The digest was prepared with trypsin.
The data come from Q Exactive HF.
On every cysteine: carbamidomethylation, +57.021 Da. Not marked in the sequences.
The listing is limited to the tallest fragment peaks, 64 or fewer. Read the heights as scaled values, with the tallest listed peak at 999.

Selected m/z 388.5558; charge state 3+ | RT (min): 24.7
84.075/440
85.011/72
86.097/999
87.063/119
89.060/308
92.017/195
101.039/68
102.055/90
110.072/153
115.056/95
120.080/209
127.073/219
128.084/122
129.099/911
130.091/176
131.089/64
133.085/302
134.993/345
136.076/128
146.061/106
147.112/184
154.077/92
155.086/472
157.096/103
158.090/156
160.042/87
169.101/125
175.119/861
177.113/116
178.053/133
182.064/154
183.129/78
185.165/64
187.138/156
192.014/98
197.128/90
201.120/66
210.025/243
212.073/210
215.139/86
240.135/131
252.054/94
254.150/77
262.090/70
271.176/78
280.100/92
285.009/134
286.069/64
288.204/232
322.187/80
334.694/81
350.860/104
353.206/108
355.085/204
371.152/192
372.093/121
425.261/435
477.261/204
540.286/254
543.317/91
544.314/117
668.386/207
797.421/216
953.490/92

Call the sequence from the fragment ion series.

The 3+ precursor at m/z 388.5558 corresponds to a neutral mass of 1162.646 Da.

y series, C-terminal end first, starting from the mass of water plus a proton (19.018):
y1 175.119: +156.101 = R
y2 288.204: +113.085 = L/I
y3 425.261: +137.057 = H
y4 540.286: +115.025 = D
y5 668.386: +128.100 = K
y6 797.421: +129.035 = E
MH+ - last y ion: 366.23 = residues not identified by this step

Result: <gap 366.23>EKDHLR, incomplete where a mass is shown. Read L as L or I.

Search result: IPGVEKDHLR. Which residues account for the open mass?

Gap 366.23 -> IPGV (366.227)
Whole peptide: calculated 1162.646 Da, measured 1162.646.

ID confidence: very high
Annotated peaks: imm L/I = 86.097; imm E = 102.055; imm H = 110.072; y1-NH3 = 158.090; y1 = 175.119; int(PGV) = 254.150; y2-NH3 = 271.176; y2 = 288.204; y5++ = 334.694; y9+++ = 350.860; y3 = 425.261; y8++ = 477.261; y4 = 540.286; y5 = 668.386; y6 = 797.421